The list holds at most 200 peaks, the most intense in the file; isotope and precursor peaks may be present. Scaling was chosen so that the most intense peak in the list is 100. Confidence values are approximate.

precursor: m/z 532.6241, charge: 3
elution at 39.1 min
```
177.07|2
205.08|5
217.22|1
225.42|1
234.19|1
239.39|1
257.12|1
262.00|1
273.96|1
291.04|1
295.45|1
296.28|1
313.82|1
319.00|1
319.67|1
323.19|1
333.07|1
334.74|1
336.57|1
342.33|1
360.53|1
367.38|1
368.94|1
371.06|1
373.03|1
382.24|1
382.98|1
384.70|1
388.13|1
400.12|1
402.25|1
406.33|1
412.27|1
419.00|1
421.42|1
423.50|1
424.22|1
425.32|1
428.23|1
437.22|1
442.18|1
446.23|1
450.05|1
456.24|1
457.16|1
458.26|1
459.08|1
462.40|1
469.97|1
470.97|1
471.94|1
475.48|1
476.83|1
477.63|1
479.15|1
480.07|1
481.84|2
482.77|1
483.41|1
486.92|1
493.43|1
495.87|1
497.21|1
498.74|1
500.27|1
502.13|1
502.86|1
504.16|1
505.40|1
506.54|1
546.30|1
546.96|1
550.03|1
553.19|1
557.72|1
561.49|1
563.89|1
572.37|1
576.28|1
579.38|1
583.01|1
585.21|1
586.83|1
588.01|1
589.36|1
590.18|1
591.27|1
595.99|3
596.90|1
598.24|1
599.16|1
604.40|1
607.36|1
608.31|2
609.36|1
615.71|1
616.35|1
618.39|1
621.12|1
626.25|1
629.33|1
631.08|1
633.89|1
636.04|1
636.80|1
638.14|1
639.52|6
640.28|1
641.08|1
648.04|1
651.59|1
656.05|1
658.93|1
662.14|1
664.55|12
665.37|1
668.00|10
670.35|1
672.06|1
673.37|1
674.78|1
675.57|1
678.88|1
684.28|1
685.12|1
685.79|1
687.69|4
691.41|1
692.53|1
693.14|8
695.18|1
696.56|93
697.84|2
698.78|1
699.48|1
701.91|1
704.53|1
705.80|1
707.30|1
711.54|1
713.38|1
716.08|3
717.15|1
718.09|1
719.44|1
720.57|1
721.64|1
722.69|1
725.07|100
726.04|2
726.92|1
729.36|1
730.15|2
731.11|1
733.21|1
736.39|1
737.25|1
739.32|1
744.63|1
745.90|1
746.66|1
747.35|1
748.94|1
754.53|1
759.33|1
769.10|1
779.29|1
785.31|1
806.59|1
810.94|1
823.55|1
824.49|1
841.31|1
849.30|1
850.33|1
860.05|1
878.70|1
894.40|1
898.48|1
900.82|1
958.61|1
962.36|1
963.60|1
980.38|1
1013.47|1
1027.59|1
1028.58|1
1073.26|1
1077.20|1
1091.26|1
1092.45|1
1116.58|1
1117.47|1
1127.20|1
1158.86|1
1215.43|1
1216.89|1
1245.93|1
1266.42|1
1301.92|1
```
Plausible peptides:
* FGGGSVELLKQM(+15.99)VSK (confidence 0.99)
Mods: oxidation on M12 | Molecular formula: C70H118N18O22S | Cleavages seen: 6 of 14 | From protein: Trifunctional enzyme subunit alpha, mitochondrial (Hadha, Q8BMS1) | Taxon: Mus musculus | Precursor neutral mass: 1594.850 Da | Residues whose order the peaks leave open: V6-E7, L8-K15
Ions assigned:
y14^2	725.07
y13^2	696.56
y12^2	668.00
y11^2	639.52
b2	205.08
y14-18^2	716.08
y10^2	595.99
a2	177.07
y8^2	481.84

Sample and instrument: The sample comes from Mus musculus. The sample: material: heart ventricle lysate. Proteins were proteolysed with trypsin. The peptide ions were fragmented by CID; the mass spectrometer was LTQ Orbitrap Discovery. Fragment masses are of low resolution, good to about 0.5 m/z.